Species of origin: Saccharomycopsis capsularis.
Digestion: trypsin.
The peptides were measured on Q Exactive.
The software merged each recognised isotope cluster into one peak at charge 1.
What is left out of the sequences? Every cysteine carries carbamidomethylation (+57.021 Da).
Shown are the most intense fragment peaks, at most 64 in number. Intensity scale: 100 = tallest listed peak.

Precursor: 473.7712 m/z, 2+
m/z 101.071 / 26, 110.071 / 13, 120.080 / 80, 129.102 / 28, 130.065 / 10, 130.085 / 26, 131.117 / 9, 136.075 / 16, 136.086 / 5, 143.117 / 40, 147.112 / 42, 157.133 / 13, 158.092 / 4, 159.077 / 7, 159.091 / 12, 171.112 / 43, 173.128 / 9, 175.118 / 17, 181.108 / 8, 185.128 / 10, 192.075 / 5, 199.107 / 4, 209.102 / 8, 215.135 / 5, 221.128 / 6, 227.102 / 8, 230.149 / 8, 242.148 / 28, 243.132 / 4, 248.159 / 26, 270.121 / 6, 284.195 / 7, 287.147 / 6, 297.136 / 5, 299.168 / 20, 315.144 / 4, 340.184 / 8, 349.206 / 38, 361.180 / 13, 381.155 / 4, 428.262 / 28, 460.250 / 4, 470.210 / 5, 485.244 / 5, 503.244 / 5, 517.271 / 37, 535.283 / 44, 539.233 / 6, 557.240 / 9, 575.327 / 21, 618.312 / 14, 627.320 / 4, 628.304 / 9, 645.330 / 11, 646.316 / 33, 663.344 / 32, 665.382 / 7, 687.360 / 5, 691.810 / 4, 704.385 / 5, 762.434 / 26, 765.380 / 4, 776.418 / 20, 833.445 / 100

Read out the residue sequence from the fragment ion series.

The 2+ precursor ion, m/z 473.7712, has neutral mass 945.528 Da.

y series, reading in from the C-terminus, initial value water plus a proton (19.018):
y1 147.112: +128.094 = K
y2 248.159: +101.047 = T
y3 349.206: +101.047 = T
y4 535.283: +186.077 = W
y5 663.344: +128.061 = Q
y6 776.418: +113.074 = L/I
y7 833.445: +57.027 = G
From the last y ion to the whole peptide (MH+): 113.09 = L/I

For the b series, read from the N-terminus and start from a proton (1.007):
b2 171.112: +170.105 = possibly A + V, or G + L/I
b3 284.195: +113.083 = L/I

The matched peptide reads LGLQWTTK and has a calculated mass of 945.528 Da. The mass differences alone cannot distinguish L from I.

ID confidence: 0.99
What each peak is: 101.071: immonium Q, 129.102: y1-H2O, 130.085: y1-NH3, 143.117: a2, 147.112: y1, 159.091: immonium W, 171.112: b2, 230.149: y2-H2O, 242.148: internal-LQ, 248.159: y2, 284.195: b3, 287.147: internal-QW-CO, 299.168: internal-GLQ, 315.144: internal-QW, 349.206: y3, 485.244: internal-GLQW, 517.271: y4-H2O, 535.283: y4, 645.330: y5-H2O, 646.316: y5-NH3, 663.344: y5, 776.418: y6, 833.445: y7